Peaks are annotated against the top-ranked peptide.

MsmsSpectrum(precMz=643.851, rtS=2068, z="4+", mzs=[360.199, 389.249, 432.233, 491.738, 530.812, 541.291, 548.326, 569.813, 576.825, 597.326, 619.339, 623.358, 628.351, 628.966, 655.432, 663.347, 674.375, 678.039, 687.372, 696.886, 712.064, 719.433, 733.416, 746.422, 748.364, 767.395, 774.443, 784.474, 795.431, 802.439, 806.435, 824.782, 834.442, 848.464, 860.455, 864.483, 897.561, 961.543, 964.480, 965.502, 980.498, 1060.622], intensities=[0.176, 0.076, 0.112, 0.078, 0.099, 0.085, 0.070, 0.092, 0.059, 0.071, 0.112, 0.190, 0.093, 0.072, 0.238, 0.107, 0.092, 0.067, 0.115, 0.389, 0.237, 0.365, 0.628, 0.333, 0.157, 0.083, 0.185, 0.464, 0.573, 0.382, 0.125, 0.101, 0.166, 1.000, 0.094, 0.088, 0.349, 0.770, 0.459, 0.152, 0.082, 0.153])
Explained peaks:
| m/z | ion |
|---|---|
| 491.738 | b(8)^2 |
| 530.812 | y(9)^2 |
| 623.358 | y(11)^2 |
| 696.886 | y(12)^2 |
| 719.433 | y(6) |
| 733.416 | y(19)^3 |
| 746.422 | y(13)^2 |
| 748.364 | b(13)-NH3^2 |
| 795.431 | y(20)^3 |
| 848.464 | y(7) |
| 864.483 | y(15)^2 |
| 961.543 | y(8) |
| 964.480 | b(8)-H2O |
| 1060.622 | y(9) |
Peptide call: TSWLDNKHVVFGQVIEGM(+15.99)KLVR
Match probability: 99%
Next best: -
Modifications: oxidation on M18; Formula: C116H186N32O32S; Share of listed intensity explained: 57%; Bond coverage: 11 of 21; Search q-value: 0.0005; Observed mass: 2571.375 Da; Residues whose order the peaks leave open: T1-S2, L4-K7, G12-Q13, G17-R22

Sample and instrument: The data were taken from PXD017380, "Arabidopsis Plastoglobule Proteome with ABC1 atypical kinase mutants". This sample is of Arabidopsis thaliana origin. The sample: strain: Col-0; time: 2.5 weeks growth; medium: soil, 16 hour photoperiod. Protease: trypsin. Instrument: Q Exactive.